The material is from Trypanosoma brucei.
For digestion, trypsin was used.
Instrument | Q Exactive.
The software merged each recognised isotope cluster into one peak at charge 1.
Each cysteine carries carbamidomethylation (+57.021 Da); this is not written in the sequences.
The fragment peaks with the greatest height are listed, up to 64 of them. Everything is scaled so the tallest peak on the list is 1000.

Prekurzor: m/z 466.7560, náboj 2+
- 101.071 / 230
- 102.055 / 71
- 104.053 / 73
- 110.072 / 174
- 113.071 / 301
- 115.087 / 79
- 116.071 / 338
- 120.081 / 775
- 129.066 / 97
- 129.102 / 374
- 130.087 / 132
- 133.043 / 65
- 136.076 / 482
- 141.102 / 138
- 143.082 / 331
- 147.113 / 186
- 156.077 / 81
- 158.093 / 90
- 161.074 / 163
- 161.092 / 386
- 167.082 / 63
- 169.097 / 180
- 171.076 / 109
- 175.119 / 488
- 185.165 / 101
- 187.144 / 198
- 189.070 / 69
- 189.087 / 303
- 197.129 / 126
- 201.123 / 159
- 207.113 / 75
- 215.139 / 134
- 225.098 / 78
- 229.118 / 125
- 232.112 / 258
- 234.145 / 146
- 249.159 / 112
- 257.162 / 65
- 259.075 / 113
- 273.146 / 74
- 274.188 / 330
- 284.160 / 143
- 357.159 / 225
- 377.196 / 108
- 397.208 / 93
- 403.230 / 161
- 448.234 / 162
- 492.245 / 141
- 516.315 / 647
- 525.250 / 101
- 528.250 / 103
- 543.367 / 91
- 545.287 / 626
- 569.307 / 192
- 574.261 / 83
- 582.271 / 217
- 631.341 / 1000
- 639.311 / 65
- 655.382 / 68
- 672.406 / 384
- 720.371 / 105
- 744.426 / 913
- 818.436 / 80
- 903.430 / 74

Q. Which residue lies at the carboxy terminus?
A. R, that is, arginine.

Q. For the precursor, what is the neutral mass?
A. The calculation (m/z − 1.00728) × 2 returns 931.497 Da.

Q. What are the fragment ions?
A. {"imm. E": 102.055, "y1-NH3": 158.093, "a2": 161.092, "b2-H2O": 171.076, "y1": 175.119, "b2": 189.087, "y2-NH3": 257.162, "y2": 274.188, "b3-H2O": 284.160, "y3": 403.230, "y4": 516.315, "y5": 631.341, "y6": 744.426}

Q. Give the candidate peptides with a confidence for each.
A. STLDLEVR, 99%

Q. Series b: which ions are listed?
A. b2.